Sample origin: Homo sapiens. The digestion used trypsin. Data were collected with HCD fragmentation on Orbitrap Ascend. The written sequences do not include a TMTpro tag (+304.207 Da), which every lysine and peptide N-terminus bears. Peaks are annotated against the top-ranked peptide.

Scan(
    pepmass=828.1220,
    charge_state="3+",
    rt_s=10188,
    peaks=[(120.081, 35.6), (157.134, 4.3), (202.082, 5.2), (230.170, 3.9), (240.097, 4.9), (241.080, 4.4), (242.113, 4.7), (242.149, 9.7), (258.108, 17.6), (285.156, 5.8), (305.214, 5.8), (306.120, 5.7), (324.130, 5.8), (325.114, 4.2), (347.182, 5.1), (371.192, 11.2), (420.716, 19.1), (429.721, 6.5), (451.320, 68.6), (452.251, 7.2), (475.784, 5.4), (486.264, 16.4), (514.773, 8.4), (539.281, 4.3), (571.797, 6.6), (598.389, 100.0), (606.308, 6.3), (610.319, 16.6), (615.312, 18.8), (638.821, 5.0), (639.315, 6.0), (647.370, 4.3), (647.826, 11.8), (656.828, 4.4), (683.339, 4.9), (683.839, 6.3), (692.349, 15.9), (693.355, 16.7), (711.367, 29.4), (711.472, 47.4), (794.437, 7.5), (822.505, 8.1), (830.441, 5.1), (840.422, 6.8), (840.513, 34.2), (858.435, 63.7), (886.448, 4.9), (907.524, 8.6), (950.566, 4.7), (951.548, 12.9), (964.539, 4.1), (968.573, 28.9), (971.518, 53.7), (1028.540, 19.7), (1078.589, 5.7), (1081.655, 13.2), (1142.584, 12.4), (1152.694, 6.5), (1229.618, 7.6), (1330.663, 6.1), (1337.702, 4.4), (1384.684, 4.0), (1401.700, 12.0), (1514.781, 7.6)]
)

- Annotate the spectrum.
  451.320: y1 +K
598.389: y2 +F
711.472: y3 +L
840.513: y4 +E
968.573: y5 +Q
1081.655: y6 +I
1152.694: y7 +A
452.251: b1 +M[Oxidation]
539.281: b2 +S
610.319: b3 +A
711.367: b4 +T
858.435: b5 +F
971.518: b6 +I
1028.540: b7 +G
1142.584: b8 +N
1229.618: b9 +S
1330.663: b10 +T
1401.700: b11 +A
1514.781: b12 +I
822.505: y4-H2O
950.566: y5-H2O
951.548: y5-NH3
475.784: y5-H2O²⁺
647.370: b4-CH4SO
693.355: b4-H2O
794.437: b5-CH4SO
840.422: b5-H2O
907.524: b6-CH4SO
964.539: b7-CH4SO
1078.589: b8-CH4SO
1337.702: b11-CH4SO
1384.684: b11-NH3
830.441: a5
202.082: internal-NS
240.097: internal-QE-H2O
242.149: internal-IQ
258.108: internal-QE
285.156: internal-IGN
371.192: internal-IQE
120.081: imm F
305.214: intact tag

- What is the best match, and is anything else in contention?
  M[Oxidation]SATFIGNSTAIQELFK, fairly high, 95%

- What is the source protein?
  Tubulin beta-4B chain (TUBB4B, P68371), residues 363 to 379 (not unique: other genes encoding it, 2).